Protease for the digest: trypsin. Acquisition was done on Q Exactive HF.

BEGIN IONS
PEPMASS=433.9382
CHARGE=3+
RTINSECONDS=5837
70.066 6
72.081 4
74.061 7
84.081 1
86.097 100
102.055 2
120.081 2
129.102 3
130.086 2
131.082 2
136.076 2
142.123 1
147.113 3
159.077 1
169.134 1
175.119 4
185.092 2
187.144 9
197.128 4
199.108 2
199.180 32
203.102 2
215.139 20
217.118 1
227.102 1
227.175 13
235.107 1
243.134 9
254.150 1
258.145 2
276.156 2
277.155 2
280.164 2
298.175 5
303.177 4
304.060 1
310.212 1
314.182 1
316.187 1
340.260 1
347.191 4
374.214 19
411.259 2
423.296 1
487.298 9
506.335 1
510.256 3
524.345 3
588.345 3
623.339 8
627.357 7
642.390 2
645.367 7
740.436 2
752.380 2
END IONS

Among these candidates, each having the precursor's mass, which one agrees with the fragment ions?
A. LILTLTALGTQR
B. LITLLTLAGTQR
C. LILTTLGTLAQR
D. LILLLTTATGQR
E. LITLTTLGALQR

Choice C, LILTTLGTLAQR.

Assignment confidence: 99%
Annotated peaks:
- y1+, 175.119
- y2+, 303.177
- y3+, 374.214
- y4+, 487.298
- y5+, 588.345
- y6+, 645.367
- b2+, 227.175
- b3+, 340.260
- y6-H2O+, 627.357
- y6-H2O++, 314.182
- y7-H2O+, 740.436
- b4-H2O+, 423.296
- b5-H2O+, 524.345
- a2+, 199.180
- internal GT-CO, 131.082
- internal GT, 159.077
- internal TT-H2O, 185.092
- internal LT-CO, 187.144
- internal LT-H2O, 197.128
- internal TT, 203.102
- internal LT, 215.139
- internal LTT-H2O, 298.175
- internal LTT, 316.187
- imm(T), 74.061
- imm(L/I), 86.097